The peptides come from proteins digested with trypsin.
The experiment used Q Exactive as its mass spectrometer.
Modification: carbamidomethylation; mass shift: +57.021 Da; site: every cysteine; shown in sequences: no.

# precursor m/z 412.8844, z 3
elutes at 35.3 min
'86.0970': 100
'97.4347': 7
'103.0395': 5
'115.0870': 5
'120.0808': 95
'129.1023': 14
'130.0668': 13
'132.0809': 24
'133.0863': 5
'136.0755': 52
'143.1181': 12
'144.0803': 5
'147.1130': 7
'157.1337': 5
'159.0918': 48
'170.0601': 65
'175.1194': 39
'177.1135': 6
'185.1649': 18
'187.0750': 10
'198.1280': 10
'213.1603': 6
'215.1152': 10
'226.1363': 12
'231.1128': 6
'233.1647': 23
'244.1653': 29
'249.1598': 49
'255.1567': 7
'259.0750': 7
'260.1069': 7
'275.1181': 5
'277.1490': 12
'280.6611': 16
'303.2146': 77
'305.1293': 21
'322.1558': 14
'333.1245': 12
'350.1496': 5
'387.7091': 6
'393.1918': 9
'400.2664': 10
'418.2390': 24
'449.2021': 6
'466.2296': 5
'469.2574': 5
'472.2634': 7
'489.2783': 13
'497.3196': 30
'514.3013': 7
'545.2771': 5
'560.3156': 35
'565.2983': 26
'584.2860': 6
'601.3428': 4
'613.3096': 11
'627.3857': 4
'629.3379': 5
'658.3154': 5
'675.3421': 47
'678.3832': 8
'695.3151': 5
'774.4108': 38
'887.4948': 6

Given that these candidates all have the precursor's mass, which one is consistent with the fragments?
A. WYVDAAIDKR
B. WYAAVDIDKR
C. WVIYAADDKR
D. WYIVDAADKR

Result: D, WYIVDAADKR. Compare the matched b and y ions: 5 for A, 5 for B, 4 for C and 11 for D.

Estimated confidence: very strong, 99%
Fragment annotation:
175.1194  y1
303.2146  y2
418.2390  y3
489.2783  y4
560.3156  y5
280.6611  y5²⁺
675.3421  y6
774.4108  y7
387.7091  y7²⁺
887.4948  y8
350.1496  b2
658.3154  y6-NH3
322.1558  a2
185.1649  IV-CO internal
213.1603  IV internal
86.0970  imm L/I
136.0755  imm Y
159.0918  imm W